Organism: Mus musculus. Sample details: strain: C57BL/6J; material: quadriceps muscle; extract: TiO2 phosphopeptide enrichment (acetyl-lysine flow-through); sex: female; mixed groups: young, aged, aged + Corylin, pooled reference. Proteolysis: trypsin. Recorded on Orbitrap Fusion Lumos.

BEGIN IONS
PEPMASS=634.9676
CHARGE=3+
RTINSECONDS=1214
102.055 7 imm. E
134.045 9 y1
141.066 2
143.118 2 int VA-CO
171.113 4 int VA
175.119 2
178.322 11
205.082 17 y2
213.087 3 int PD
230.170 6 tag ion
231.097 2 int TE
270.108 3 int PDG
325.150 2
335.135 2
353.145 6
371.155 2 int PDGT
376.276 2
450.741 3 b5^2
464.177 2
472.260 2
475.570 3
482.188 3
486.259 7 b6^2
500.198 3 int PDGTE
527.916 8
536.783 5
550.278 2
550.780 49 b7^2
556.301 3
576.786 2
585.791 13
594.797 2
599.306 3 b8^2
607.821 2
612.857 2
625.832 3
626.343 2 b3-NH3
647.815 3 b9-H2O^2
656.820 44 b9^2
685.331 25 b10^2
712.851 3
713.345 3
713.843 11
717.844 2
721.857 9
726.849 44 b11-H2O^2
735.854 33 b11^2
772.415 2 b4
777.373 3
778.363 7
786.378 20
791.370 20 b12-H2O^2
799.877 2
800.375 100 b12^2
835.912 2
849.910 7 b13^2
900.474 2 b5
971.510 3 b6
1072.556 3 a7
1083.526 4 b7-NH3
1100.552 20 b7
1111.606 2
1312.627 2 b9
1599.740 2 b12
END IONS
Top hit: (tmt)-QREEQAEPDGTEVAD (0.99)
PTMs: a TMT 6/10/11-plex tag on the N-terminus; Elemental formula: C74[13C]4H124N21[15N]O33; Calculated mass: 1901.8806 Da; Explained intensity: 75%; Bond coverage: 11 of 14; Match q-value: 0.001; Neutral mass: 1901.881 Da; Cleavage: one end was not made by the enzyme